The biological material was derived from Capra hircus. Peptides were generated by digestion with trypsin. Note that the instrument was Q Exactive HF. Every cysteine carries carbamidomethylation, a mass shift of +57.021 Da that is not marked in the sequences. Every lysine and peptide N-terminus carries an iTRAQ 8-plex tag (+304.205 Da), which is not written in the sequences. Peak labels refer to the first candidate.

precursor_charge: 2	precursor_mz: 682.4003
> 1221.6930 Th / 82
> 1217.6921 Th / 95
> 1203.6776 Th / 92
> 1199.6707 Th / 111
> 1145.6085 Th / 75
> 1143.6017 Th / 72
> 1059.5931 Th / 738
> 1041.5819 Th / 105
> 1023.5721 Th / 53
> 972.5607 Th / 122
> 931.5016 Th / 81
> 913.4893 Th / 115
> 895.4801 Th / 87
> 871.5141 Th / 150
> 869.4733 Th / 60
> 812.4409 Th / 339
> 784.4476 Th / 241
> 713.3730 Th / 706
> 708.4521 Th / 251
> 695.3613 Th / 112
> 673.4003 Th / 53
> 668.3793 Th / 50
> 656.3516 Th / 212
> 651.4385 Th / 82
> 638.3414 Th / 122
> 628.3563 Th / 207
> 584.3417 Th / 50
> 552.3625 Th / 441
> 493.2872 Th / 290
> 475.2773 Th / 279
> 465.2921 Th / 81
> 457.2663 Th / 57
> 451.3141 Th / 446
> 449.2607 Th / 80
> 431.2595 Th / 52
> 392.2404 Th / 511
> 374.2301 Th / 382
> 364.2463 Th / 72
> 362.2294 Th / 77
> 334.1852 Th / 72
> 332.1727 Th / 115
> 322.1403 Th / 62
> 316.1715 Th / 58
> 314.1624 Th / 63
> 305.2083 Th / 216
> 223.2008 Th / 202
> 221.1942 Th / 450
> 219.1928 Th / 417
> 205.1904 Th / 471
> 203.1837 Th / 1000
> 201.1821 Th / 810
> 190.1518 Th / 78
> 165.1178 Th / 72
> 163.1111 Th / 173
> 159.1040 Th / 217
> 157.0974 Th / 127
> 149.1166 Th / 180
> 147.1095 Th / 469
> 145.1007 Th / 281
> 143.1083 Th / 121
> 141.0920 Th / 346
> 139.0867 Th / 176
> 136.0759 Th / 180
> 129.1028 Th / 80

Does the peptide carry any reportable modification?
Nope.

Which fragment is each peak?
451.3141 is y1 +K; 552.3625 is y2 +T; 708.4521 is y4 +GV; 871.5141 is y5 +Y; 972.5607 is y6 +T; 392.2404 is b1 +S; 493.2872 is b2 +T; 656.3516 is b3 +Y; 713.3730 is b4 +G; 812.4409 is b5 +V; 913.4893 is b6 +T; 475.2773 is b2-H2O; 638.3414 is b3-H2O; 695.3613 is b4-H2O; 895.4801 is b6-H2O; 364.2463 is a1; 465.2921 is a2; 628.3563 is a3; 784.4476 is a5; 673.4003 is p-H2O(2+); 322.1403 is int(TYG); 136.0759 is Imm-Y; 305.2083 is whole tag

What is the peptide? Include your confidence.
- STYGVTK, 99%

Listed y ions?
y1, y2, y4, y5 and y6.

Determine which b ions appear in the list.
b1, b2, b3, b4, b5 and b6.